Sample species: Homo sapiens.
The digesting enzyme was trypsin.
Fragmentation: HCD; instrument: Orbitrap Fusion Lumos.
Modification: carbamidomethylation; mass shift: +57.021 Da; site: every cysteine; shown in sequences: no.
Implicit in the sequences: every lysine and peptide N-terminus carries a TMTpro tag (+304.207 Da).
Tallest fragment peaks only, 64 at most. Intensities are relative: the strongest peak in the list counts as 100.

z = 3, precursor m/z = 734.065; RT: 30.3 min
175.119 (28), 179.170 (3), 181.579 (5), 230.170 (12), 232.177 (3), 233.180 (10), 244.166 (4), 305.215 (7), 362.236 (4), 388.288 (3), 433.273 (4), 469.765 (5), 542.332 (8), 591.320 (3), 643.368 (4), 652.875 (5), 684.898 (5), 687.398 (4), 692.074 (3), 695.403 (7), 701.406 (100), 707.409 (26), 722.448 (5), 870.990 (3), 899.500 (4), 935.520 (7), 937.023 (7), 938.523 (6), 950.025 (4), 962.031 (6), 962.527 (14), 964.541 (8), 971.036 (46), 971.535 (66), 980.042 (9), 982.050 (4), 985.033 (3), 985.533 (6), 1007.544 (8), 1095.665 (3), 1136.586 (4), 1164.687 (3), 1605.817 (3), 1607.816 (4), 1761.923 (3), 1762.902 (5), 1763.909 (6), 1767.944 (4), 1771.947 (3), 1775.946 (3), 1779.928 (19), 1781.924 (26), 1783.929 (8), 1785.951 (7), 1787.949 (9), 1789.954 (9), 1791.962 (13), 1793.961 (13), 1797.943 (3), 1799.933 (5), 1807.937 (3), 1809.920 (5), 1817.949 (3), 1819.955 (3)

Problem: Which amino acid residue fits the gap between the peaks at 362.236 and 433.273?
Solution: Measured gap 71.037 versus residue mass 71.037: a match to alanine (A).

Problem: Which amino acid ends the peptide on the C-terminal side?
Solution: Arginine (R)

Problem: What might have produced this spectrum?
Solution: GATKES[+79.9663]SEKDR
Estimated probability: 98%

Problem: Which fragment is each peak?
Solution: y(1) = 175.119 | cleaved tag = 305.215 | b(1) = 362.236 | b(2) = 433.273 | y(5)++ = 469.765 | precursor-H3PO4+++ = 701.406 | y(3) = 722.448 | y(10)-H3PO4++ = 870.990 | y(5) = 938.523 | b(10)-H3PO4++ = 964.541 | y(6)-H3PO4 = 1007.544 | b(5) = 1095.665 | y(7)-H3PO4 = 1136.586 | b(6)-H3PO4 = 1164.687

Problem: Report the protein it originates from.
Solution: RNA-binding protein with serine-rich domain 1 (RNPS1, Q15287), residues 47 to 57.

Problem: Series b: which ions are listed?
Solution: b1, b2 and b5.

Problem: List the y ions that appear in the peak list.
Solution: y1, y3 and y5.